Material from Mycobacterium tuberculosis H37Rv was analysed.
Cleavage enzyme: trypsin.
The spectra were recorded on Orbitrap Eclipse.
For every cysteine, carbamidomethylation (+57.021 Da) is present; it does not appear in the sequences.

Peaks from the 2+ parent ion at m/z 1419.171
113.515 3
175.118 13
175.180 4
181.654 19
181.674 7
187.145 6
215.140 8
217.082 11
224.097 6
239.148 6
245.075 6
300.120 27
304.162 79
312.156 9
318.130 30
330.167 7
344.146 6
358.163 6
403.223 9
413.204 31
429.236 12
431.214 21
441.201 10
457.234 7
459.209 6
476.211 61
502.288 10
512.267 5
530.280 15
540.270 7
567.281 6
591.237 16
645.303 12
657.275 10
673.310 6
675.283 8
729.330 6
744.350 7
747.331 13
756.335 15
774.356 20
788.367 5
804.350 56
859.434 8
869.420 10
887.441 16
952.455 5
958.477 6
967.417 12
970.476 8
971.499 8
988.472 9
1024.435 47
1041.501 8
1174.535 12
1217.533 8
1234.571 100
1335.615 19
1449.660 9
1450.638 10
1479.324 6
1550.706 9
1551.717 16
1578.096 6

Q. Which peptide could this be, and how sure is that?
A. TDTLVDELTADITNTPLGYGGVDGDER - 99%

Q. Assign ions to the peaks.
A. 175.118 -> y1, 187.145 -> int TL-28, 215.140 -> int TL, 217.082 -> b2, 245.075 -> int DE, 300.120 -> b3-18, 304.162 -> y2, 312.156 -> int DTL-18, 318.130 -> b3, 330.167 -> int DTL, 344.146 -> int VDE, 358.163 -> int DEL, 413.204 -> b4-18, 429.236 -> int DTLV, 431.214 -> b4, 459.209 -> int DELT, 476.211 -> y4, 502.288 -> a5, 512.267 -> b5-18, 530.280 -> b5, 591.237 -> y5, 645.303 -> b6, 747.331 -> y7, 756.335 -> b7-18, 774.356 -> b7, 804.350 -> y8, 869.420 -> b8-18, 887.441 -> b8, 967.417 -> y9, 970.476 -> b9-18, 988.472 -> b9, 1024.435 -> y10, 1041.501 -> b10-18, 1174.535 -> b11, 1217.533 -> y12-17, 1234.571 -> y12, 1335.615 -> y13, 1449.660 -> y14, 1550.706 -> y15, 1551.717 -> y15+i

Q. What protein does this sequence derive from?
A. Quinolinate synthase (nadA, P9WJK1), residues 7 to 33.

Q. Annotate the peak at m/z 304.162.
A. m/z 304.162 is assigned as y2, that is, the last 2 residues (ER), charge 1+.